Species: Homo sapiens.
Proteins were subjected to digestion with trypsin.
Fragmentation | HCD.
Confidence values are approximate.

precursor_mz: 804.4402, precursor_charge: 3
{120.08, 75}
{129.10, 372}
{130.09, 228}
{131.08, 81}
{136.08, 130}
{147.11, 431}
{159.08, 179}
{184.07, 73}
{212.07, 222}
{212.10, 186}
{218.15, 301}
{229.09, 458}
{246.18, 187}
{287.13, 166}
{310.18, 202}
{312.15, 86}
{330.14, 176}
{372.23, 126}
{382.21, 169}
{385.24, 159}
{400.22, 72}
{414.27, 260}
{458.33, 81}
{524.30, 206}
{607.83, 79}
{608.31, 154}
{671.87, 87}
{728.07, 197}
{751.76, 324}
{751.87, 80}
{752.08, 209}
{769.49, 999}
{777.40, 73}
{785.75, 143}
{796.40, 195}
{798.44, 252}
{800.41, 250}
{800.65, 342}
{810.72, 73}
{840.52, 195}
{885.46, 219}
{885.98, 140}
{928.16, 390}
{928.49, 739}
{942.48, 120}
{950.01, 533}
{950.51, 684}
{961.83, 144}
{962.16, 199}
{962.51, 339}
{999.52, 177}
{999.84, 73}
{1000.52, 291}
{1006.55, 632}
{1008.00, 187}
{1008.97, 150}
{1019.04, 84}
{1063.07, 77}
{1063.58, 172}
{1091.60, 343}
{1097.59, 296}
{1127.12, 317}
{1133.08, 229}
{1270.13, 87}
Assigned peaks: 147.11: y1; 218.15: y2; 414.27: y4; 607.83: y10++; 671.87: y11++; 885.46: y14++; 950.01: y15++; 1006.55: y16++; 1063.07: y17++; 1091.60: y18++; 728.07: y18+++; 1127.12: y19++; 159.08: b2; 287.13: b4; 400.22: b5; 999.52: b17++; 1097.59: b19++; 1133.08: b20++; 129.10: y1-H2O; 130.09: y1-NH3; 212.10: b3-H2O; 382.21: b5-H2O; 131.08: a2; 372.23: a5; 798.44: prec-H2O+++; 950.51: y15++ M+1; 1063.58: y17++ M+1
Shortlist:
1) GTAGLLEQWLKREKEEEPVAK: secure
Precursor mass error: +5.4 ppm; Intensity explained: 46%; Bonds covered: 11 of 20; Protein's organism: Homo sapiens; Measured neutral mass: 2410.299 Da; Stretches of unproven order: G1-T2, Q8-L10, R12-E17, P18-V19